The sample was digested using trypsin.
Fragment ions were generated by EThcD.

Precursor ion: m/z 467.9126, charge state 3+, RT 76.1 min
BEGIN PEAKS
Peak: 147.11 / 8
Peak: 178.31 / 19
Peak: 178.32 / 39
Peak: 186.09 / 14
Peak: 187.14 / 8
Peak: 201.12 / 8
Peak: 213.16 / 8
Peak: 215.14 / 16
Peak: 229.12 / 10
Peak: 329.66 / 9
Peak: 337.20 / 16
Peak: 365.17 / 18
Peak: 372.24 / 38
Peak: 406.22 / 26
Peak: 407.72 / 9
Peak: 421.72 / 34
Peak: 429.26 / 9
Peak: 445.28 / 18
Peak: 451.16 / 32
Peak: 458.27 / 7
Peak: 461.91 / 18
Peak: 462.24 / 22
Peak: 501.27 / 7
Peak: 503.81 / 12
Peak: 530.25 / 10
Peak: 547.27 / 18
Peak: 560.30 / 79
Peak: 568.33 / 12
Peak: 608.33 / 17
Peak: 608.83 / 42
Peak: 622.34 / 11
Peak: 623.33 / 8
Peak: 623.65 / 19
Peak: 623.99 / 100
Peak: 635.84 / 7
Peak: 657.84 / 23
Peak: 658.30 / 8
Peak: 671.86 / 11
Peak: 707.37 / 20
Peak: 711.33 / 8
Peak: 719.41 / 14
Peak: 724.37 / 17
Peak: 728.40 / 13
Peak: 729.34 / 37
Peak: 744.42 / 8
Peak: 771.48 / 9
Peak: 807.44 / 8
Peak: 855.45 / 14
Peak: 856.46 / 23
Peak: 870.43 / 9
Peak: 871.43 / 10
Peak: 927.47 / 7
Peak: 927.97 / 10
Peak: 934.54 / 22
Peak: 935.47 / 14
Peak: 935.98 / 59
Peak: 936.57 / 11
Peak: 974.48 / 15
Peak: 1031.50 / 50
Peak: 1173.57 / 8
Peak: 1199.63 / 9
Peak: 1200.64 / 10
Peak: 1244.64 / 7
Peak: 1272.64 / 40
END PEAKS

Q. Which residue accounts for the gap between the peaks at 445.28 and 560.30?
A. Gap: 115.02 | Match: aspartate (D) | Residue mass: 115.03

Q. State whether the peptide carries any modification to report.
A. Negative.

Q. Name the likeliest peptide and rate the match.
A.
1) ADTLEQAIDGAAVK, probability 0.99

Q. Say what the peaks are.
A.
| m/z | ion |
|---|---|
| 147.11 | y1 |
| 187.14 | internal-TL-28 |
| 201.12 | internal-ID-28 |
| 215.14 | internal-TL |
| 229.12 | internal-ID |
| 337.20 | y7^2 |
| 372.24 | z4 |
| 429.26 | z5 |
| 445.28 | y5 |
| 461.91 | precursor-18^3 |
| 462.24 | precursor-17^3 |
| 501.27 | y10^2 |
| 530.25 | b5 |
| 547.27 | c5 |
| 560.30 | y6 |
| 608.33 | y12^2 |
| 657.84 | z13^2 |
| 658.30 | b6 |
| 711.33 | b7-18 |
| 728.40 | z8 |
| 729.34 | b7 |
| 744.42 | y8 |
| 855.45 | y9-17 |
| 856.46 | z9 |
| 974.48 | c9 |
| 1031.50 | c10 |
| 1173.57 | c12 |
| 1199.63 | z12 |
| 1200.64 | z12+1 |
| 1272.64 | c13 |

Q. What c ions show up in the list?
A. c5, c9, c10, c12 and c13.

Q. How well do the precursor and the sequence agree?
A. Using the theoretical m/z of 467.9122, one obtains an error of +0.9 ppm.

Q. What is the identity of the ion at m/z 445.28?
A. The ion at m/z 445.28 is y5, corresponding to the last 5 residues (GAAVK), charge 1+.

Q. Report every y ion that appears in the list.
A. y1, y5, y6, y7, y8, y10 and y12.